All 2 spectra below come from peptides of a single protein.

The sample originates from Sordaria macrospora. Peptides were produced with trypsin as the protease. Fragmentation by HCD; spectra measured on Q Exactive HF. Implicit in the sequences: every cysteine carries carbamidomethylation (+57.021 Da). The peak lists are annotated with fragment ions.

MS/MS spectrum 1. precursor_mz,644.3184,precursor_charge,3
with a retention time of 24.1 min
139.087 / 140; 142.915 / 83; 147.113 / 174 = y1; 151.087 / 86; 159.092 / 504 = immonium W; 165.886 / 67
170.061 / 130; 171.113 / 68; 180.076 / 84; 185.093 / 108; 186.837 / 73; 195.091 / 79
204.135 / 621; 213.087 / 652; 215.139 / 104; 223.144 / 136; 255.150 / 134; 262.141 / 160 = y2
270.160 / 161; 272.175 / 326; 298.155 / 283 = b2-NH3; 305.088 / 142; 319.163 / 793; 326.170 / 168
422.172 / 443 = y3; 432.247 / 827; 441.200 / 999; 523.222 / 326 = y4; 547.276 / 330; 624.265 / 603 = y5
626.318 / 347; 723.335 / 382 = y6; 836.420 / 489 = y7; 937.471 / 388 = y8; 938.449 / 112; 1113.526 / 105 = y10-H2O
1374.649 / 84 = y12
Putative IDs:
1. KWLEDQGHTLVTTCDK - 99%

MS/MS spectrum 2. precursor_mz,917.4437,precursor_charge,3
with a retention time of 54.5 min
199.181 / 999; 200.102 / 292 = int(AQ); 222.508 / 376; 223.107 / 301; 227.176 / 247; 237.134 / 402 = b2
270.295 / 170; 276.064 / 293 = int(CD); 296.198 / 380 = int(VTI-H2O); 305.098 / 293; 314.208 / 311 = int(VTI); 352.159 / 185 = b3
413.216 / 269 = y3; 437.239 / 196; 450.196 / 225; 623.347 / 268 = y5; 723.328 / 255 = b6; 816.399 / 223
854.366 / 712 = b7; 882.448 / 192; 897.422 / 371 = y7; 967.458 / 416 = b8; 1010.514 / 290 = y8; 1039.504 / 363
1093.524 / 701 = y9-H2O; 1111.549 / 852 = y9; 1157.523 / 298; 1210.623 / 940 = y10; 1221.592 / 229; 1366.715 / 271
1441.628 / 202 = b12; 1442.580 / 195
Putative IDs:
1. VHDLEEMLAQCDVVTINCPLHEK - 99%

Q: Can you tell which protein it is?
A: Formate dehydrogenase (SMACR_02657, A0A8S9A2M9).

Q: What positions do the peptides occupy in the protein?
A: KWLEDQGHTLVTTCDK (106-121), VHDLEEMLAQCDVVTINCPLHEK (286-308).

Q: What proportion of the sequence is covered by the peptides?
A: The peptides include 39 of the 450 residues of the protein (9%).